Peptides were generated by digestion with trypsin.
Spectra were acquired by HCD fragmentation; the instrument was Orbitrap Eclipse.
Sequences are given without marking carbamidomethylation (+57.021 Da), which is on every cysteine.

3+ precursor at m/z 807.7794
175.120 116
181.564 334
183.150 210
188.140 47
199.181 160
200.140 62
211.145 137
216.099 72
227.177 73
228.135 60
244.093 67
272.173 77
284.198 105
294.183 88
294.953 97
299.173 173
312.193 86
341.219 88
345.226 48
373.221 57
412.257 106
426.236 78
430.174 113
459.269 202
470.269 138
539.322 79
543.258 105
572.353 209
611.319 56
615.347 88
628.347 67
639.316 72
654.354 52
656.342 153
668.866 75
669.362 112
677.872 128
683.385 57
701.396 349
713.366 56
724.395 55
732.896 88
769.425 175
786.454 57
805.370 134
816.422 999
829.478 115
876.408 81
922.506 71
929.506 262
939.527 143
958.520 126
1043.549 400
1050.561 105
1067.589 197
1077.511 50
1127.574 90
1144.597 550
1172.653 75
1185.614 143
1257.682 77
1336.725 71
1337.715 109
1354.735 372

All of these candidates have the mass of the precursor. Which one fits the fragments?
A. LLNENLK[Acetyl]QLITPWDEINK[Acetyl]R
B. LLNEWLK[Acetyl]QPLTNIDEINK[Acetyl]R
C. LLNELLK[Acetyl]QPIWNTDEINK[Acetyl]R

It is B, LLNEWLK[Acetyl]QPLTNIDEINK[Acetyl]R.

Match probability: 0.90
Ions assigned:
| m/z | ion |
|---|---|
| 175.12 | y1 +R |
| 345.23 | y2 +K[Acetyl] |
| 459.27 | y3 +N |
| 572.35 | y4 +I |
| 701.40 | y5 +E |
| 816.42 | y6 +D |
| 929.51 | y7 +I |
| 1043.55 | y8 +N |
| 1144.60 | y9 +T |
| 1257.68 | y10 +L |
| 1354.74 | y11 +P |
| 677.87 | y11²⁺ |
| 227.18 | b2 +LL |
| 341.22 | b3 +N |
| 656.34 | b5 +EW |
| 769.43 | b6 +L |
| 939.53 | b7 +K[Acetyl] |
| 1067.59 | b8 +Q |
| 683.39 | y5-H2O |
| 1127.57 | y9-NH3 |
| 1336.73 | y11-H2O |
| 1337.72 | y11-NH3 |
| 668.87 | y11-H2O²⁺ |
| 669.36 | y11-NH3²⁺ |
| 732.90 | y12-H2O²⁺ |
| 639.32 | b5-NH3 |
| 922.51 | b7-NH3 |
| 1050.56 | b8-NH3 |
| 199.18 | a2 |
| 628.35 | a5 |
| 183.15 | internal-PL-CO |
| 200.14 | internal-LN-CO |
| 211.15 | internal-PL |
| 216.10 | internal-TN |
| 228.14 | internal-LN |
| 244.09 | internal-NE |
| 284.20 | internal-LK[Acetyl] |
| 294.18 | internal-PLT-H2O |
| 299.17 | internal-K[Acetyl]Q |
| 312.19 | internal-PLT |
| 412.26 | internal-LK[Acetyl]Q |
| 426.24 | internal-PLTN |
| 430.17 | internal-NEW |
| 539.32 | internal-PLTNI |
| 543.26 | internal-LNEW |